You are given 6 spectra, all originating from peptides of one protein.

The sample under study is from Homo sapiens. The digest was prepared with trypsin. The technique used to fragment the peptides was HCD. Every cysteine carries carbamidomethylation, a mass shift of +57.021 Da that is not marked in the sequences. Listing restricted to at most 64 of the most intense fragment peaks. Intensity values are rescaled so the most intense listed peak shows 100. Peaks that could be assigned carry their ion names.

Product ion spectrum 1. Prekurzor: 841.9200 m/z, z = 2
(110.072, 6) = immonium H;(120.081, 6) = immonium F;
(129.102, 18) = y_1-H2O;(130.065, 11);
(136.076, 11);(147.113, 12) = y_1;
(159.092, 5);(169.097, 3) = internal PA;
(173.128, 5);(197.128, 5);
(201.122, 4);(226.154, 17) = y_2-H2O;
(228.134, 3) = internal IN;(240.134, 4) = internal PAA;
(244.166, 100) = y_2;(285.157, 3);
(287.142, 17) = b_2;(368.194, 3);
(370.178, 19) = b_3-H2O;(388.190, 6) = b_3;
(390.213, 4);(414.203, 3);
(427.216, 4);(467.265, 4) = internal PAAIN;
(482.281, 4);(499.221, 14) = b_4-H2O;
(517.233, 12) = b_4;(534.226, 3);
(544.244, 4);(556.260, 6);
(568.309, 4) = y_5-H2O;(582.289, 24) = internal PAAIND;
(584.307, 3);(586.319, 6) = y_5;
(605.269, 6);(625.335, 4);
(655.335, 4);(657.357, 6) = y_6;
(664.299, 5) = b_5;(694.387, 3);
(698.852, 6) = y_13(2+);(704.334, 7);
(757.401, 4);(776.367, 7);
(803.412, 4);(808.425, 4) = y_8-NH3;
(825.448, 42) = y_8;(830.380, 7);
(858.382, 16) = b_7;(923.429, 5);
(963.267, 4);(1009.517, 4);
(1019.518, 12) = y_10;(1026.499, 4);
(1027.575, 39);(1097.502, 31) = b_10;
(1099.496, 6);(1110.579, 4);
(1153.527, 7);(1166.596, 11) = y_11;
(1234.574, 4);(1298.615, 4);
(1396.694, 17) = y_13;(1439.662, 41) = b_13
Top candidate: [Acetyl]-MITEFGHPAAINDPK
Confidence: 90%

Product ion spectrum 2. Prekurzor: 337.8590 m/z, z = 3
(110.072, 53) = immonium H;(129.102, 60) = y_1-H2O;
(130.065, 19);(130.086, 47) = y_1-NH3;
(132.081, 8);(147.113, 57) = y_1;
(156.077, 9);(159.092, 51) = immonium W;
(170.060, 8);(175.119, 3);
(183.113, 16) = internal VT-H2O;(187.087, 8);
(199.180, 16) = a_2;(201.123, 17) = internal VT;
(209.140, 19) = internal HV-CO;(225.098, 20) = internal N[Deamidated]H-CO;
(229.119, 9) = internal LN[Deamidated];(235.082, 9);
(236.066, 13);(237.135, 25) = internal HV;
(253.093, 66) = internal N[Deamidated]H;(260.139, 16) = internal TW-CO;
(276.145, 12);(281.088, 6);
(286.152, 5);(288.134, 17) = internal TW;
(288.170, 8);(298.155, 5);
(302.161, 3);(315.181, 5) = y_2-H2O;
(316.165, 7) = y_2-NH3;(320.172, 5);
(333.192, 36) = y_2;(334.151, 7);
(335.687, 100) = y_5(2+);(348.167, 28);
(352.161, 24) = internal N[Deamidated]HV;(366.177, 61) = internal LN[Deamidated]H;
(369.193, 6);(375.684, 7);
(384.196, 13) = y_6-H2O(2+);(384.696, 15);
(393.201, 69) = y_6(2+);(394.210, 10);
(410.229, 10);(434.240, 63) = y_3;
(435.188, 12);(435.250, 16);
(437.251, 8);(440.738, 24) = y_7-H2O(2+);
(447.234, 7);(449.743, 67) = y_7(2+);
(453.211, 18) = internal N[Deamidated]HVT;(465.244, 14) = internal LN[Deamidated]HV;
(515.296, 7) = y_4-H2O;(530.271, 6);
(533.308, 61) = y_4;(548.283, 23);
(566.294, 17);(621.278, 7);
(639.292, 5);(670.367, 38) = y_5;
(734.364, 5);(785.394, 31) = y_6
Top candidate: ILN[Deamidated]HVTWK
Confidence: 99%

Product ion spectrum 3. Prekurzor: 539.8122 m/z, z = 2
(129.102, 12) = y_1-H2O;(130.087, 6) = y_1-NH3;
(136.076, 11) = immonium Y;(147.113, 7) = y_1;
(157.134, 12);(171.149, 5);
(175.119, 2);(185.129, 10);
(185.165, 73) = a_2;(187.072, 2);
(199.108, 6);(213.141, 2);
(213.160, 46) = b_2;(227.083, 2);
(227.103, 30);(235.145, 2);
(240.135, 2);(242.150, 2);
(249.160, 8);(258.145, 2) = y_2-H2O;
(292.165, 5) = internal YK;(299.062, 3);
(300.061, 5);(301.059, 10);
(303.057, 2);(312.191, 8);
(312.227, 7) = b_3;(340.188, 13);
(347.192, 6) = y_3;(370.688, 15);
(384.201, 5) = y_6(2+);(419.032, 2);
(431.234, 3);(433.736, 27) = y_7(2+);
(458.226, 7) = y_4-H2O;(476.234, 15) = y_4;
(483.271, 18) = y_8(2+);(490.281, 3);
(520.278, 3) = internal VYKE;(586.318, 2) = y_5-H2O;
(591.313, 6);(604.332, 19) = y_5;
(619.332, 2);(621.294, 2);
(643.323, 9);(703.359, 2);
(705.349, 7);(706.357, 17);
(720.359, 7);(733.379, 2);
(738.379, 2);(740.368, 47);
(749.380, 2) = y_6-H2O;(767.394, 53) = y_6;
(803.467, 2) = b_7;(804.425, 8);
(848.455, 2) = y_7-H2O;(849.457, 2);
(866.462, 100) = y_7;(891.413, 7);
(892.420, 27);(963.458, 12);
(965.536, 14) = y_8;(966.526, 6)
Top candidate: IVVYKEAEK
Confidence: 99%

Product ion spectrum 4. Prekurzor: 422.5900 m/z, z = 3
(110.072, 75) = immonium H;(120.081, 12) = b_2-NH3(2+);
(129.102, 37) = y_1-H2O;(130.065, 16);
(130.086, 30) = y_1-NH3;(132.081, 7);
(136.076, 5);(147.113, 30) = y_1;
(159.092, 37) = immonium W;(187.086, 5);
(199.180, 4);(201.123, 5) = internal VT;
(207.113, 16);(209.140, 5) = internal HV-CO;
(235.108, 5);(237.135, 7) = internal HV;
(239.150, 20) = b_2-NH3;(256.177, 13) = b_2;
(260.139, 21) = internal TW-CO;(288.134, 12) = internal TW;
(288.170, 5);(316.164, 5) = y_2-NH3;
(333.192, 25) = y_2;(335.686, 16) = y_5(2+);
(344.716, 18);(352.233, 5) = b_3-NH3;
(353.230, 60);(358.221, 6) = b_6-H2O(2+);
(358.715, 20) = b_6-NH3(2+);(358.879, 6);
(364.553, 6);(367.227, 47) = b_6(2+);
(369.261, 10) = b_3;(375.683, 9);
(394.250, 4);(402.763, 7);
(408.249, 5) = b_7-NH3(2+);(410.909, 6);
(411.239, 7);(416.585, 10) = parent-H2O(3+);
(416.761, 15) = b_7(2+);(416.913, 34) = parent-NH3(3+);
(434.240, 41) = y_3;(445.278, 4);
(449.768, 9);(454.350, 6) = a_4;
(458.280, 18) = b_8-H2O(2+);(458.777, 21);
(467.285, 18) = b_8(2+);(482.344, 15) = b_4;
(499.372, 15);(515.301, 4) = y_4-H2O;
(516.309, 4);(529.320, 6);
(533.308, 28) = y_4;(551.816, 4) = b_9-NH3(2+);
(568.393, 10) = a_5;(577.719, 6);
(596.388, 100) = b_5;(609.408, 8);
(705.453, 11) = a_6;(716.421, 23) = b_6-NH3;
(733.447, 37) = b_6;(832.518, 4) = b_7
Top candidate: VRILNHVTWK
Confidence: 90%

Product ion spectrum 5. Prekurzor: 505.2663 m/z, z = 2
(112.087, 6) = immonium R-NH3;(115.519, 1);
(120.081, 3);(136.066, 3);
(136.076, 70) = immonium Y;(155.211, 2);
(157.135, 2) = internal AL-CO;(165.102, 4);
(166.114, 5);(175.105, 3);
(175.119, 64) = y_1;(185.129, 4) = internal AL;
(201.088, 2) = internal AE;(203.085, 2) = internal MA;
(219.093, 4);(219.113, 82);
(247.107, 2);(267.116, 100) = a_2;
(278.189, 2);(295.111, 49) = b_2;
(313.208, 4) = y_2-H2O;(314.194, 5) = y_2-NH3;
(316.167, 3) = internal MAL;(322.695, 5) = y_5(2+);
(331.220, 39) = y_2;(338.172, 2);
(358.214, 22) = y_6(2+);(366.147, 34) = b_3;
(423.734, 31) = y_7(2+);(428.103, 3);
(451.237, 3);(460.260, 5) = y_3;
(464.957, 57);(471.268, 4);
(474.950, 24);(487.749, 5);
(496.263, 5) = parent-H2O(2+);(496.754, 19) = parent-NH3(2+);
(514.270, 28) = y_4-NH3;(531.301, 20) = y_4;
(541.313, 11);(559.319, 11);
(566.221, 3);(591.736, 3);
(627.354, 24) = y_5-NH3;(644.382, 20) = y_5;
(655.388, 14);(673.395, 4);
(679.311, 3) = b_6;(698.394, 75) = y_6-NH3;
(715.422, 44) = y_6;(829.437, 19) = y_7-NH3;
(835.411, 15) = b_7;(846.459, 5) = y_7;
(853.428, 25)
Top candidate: YMALAERR
Confidence: 99%

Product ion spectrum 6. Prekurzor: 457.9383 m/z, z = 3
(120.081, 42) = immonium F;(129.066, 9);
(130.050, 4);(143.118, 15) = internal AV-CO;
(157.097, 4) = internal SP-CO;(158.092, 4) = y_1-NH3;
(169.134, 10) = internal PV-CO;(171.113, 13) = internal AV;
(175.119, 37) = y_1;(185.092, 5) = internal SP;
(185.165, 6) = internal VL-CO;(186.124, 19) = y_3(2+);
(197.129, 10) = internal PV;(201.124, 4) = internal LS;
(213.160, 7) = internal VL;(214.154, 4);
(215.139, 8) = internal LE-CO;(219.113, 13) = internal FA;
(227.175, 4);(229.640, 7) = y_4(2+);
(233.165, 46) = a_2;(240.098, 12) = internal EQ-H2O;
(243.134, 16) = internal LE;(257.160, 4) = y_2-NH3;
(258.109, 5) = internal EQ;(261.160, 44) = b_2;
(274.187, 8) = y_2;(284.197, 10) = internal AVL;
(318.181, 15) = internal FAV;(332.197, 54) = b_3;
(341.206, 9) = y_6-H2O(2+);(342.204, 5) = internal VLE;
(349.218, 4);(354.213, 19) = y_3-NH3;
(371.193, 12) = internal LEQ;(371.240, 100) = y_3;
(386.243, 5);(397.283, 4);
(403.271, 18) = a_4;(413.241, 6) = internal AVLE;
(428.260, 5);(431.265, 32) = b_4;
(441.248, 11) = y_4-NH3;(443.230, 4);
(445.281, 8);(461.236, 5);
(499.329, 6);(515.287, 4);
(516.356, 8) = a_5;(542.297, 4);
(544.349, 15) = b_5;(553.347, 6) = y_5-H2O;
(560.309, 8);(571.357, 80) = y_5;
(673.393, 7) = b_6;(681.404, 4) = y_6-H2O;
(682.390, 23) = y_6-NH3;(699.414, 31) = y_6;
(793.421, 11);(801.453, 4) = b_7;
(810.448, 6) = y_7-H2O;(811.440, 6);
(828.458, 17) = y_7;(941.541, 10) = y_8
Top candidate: LFAVLEQLSPVR
Confidence: 99%

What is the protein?
WD repeat-containing protein WRAP73 (WRAP73, Q9P2S5).

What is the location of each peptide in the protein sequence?
YMALAERR (147-154), VRILNHVTWK (247-256), ILNHVTWK (249-256), MITEFGHPAAINDPK (257-271), IVVYKEAEK (272-280), LFAVLEQLSPVR (366-377).

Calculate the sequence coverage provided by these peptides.
The peptides include 54 of the 460 residues of the protein (12%).